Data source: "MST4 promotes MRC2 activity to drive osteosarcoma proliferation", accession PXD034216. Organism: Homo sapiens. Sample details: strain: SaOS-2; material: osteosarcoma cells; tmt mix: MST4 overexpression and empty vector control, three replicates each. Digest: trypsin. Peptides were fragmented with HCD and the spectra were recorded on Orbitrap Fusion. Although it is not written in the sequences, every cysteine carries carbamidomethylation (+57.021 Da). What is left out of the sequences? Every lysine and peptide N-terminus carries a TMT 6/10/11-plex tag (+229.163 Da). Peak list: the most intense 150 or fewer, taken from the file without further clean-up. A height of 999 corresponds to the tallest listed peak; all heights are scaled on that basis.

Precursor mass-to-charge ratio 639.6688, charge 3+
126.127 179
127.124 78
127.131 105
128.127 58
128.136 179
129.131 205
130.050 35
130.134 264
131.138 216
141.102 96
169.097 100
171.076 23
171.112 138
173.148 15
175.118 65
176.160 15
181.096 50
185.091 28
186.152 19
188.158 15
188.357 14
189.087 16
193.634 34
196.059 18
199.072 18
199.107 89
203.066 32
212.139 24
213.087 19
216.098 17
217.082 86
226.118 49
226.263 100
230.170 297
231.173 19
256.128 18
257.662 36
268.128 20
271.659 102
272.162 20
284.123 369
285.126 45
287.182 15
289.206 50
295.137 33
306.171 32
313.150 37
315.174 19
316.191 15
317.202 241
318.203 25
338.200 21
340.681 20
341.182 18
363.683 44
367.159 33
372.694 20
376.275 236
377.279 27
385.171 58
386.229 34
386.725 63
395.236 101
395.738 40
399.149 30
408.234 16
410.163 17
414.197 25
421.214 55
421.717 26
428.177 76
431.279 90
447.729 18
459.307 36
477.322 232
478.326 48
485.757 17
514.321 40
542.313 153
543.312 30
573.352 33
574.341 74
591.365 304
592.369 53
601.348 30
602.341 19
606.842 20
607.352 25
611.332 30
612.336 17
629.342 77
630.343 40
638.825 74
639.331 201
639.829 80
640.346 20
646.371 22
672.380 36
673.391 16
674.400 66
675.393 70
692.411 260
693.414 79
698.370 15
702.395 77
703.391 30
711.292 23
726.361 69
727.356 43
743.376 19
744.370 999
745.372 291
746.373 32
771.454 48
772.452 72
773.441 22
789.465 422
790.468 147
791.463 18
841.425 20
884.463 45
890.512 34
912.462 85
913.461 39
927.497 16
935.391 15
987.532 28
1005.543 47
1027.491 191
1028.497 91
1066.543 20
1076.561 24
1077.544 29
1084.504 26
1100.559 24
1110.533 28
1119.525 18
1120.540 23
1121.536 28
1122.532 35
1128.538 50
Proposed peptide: SPQSDPADTPTNTK
Reliability: almost certain, 99%
Not ruled out: none
Modifications: only the fixed ones; Chemical formula: C75[13C]8H135N19[15N]2O30; Monoisotopic mass: 1915.9893 Da; Mass error: -2.5 ppm; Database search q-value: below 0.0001; From protein: Proliferation marker protein Ki-67 (MKI67, P46013); Protein positions: 1861-1874; Residues whose order the peaks leave open: P2-Q3
Assignments:
reporter ion	126.13
reporter ion	127.12
reporter ion	127.13
reporter ion	128.13
reporter ion	128.14
reporter ion	129.13
reporter ion	130.13
reporter ion	131.14
internal PA-CO	141.10
internal PA	169.10
internal TP-CO	171.11
internal TP-H2O	181.10
internal DP-CO	185.09
internal DT-CO	189.09
internal DT-H2O	199.07
internal TP	199.11
internal SD	203.07
internal DP	213.09
internal QS	216.10
internal DT	217.08
internal PQ	226.12
intact tag	230.17
intact tag iso1	231.17
internal DPA	284.12
internal DPA iso1	285.13
y3-H2O^2+	287.18
a1	289.21
internal PQS	313.15
b1	317.20
b1 iso1	318.20
y4-NH3^2+	338.20
y1	376.28
y1 iso1	377.28
internal PADT	385.17
y5-H2O^2+	386.23
y5-NH3^2+	386.73
y5^2+	395.24
y5^2+ iso1	395.74
internal DPAD	399.15
internal TPTN	414.20
internal PQSD	428.18
y2-H2O	459.31
y2	477.32
y2 iso1	478.33
a3	514.32
b3	542.31
b3 iso1	543.31
y3-H2O	573.35
y3-NH3	574.34
y3	591.37
y3 iso1	592.37
a4	601.35
b4-H2O	611.33
b4-H2O iso1	612.34
b4	629.34
b4 iso1	630.34
y4-H2O	674.40
y4	692.41
y4 iso1	693.41
b5-H2O	726.36
y12-H2O^2+	743.38
b5	744.37
b5 iso1	745.37
b5 iso2	746.37
y5-H2O	771.45
y5	789.47
y5 iso1	790.47
b6	841.43
a7	884.46
y6	890.51
b7	912.46
b7 iso1	913.46
y7-H2O	987.53
y7	1005.54
b8	1027.49
b8 iso1	1028.50
b9-H2O	1110.53
b9	1128.54